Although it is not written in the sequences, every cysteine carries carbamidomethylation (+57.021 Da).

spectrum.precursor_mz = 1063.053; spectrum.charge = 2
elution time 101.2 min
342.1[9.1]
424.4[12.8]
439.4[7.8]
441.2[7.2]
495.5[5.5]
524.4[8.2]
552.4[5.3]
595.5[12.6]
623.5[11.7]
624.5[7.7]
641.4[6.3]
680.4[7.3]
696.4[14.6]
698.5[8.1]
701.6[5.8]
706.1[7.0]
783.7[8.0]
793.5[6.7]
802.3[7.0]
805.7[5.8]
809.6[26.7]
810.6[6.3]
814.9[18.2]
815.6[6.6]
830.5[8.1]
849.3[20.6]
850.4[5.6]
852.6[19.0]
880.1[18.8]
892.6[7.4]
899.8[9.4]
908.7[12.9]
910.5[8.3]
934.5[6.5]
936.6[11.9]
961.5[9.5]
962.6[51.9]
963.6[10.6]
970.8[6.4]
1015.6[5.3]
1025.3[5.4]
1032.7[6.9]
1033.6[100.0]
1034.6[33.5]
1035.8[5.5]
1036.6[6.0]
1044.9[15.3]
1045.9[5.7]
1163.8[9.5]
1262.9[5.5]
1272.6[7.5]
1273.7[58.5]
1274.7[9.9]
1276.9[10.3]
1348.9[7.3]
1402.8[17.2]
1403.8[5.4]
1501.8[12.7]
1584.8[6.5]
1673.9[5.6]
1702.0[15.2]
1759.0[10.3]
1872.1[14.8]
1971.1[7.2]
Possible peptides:
#1 SYMDR[+10.0083]GELVPDEVTVGIVK[+8.0142] | high, 99%
Chemical formula: C80[13C]12H151N17[15N]6O31S
Theoretical neutral mass: 2124.0892 Da
Protein's organism: Staphylococcus aureus
Order not shown by the fragments: S1-E7, V9-D11, T14-V15
Annotation: y4 (424.4) | b7 (849.3) | b7 iso1 (850.4) | y8 (852.6) | b16^2+ (880.1) | a8 (934.5) | b17^2+ (936.6) | b8 (962.6) | b8 iso1 (963.6) | a9 (1033.6) | y11 (1163.8) | b11 (1273.7) | b11 iso1 (1274.7) | y12 (1276.9) | b12 (1402.8) | b12 iso1 (1403.8) | b13 (1501.8) | b14-18 (1584.8) | a15 (1673.9) | b15 (1702.0) | b16 (1759.0) | b17 (1872.1) | b18 (1971.1)

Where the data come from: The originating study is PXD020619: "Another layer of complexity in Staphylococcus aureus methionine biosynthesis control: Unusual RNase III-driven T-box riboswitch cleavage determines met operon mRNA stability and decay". This sample is of Staphylococcus aureus subsp. aureus str. Newman origin. Peptides were produced with trypsin as the protease. Fragmented using CID. Fragment masses are of low resolution, good to about 0.5 m/z.